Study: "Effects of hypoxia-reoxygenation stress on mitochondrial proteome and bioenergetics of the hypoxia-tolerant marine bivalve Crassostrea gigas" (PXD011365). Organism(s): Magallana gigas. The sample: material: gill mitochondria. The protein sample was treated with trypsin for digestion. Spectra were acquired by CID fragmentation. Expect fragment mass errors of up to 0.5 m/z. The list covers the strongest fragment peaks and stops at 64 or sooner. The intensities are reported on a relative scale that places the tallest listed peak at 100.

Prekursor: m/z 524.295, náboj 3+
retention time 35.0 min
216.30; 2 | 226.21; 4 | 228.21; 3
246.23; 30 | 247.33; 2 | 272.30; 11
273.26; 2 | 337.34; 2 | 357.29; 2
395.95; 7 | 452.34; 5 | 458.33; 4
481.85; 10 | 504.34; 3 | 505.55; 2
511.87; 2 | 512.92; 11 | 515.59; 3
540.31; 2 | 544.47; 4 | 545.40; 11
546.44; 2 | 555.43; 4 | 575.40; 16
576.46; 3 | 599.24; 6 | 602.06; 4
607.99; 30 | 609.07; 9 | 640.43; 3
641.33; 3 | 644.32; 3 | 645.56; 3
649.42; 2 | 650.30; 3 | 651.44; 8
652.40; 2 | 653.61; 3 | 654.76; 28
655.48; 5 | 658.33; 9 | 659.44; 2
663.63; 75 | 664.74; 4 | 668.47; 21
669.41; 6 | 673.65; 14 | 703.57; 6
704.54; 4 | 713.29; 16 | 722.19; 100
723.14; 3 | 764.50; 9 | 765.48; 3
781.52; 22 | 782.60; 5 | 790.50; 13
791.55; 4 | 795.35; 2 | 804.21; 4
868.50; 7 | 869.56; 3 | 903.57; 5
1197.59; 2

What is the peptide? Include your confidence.
1. KPEEAIISKAEEVK	99%

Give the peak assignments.
b_2 at 226.21, y_2-H2O at 228.21, y_2 at 246.23, b_3-H2O at 337.34, y_7++ at 395.95, y_8++ at 452.34, y_13+++ at 481.85, y_4 at 504.34, y_10++ at 544.47, b_5 at 555.43, y_5 at 575.40, y_5 iso1 at 576.46, a_6 at 640.43, b_6-NH3 at 651.44, b_6-NH3 iso1 at 652.40, b_12-H2O++ or b_12-NH3++ at 654.76, b_12++ at 663.63, b_6 at 668.47, b_6 iso1 at 669.41, y_12++ at 673.65, y_6 at 703.57, b_13++ or y_13-H2O++ at 713.29, y_13++ at 722.19, b_7-NH3 at 764.50, b_7-NH3 iso1 at 765.48, b_7 at 781.52, b_7 iso1 at 782.60, y_7 at 790.50, y_7 iso1 at 791.55, b_8 at 868.50, b_8 iso1 at 869.56, y_8 at 903.57

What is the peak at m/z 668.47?
At m/z 668.47 the ion is b_6, which denotes the first 6 residues (KPEEAI), charge 1+.

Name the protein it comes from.
UspA domain-containing protein (A0A8W8LQ90), residues 97 to 110 (not unique: other genes encoding it, 1).